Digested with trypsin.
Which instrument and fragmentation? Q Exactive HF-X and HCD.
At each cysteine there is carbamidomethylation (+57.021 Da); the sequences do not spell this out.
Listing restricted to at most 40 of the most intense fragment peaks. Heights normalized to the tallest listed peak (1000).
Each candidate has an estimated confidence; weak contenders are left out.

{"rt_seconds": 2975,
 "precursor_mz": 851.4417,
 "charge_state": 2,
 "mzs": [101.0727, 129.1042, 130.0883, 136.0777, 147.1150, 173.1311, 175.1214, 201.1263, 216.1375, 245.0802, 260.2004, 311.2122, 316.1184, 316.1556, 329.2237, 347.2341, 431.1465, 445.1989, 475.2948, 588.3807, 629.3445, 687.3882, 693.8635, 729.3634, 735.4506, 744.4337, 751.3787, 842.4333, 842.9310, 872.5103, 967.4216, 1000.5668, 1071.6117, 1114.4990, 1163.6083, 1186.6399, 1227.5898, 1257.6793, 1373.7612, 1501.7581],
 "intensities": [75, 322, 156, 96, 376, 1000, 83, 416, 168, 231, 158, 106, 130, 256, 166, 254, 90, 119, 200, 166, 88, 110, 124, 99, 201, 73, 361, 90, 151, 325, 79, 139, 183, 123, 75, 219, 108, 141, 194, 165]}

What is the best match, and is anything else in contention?
TVDEADAQHFIQSIK, very strong

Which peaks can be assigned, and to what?
147.1150 = y(1), 260.2004 = y(2), 347.2341 = y(3), 475.2948 = y(4), 588.3807 = y(5), 735.4506 = y(6), 872.5103 = y(7), 1000.5668 = y(8), 1071.6117 = y(9), 1186.6399 = y(10), 1257.6793 = y(11), 629.3445 = y(11)^2+, 693.8635 = y(12)^2+, 1501.7581 = y(13), 751.3787 = y(13)^2+, 201.1263 = b(2), 316.1556 = b(3), 445.1989 = b(4), 967.4216 = b(9), 1114.4990 = b(10), 1227.5898 = b(11), 129.1042 = y(1)-H2O, 130.0883 = y(1)-NH3, 329.2237 = y(3)-H2O, 173.1311 = a(2), 842.4333 = precursor-H2O^2+, 842.9310 = precursor-NH3^2+, 245.0802 = internal DE, 316.1184 = internal DEA, 431.1465 = internal DEAD, 101.0727 = Imm-Q

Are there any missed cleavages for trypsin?
No missed cleavages.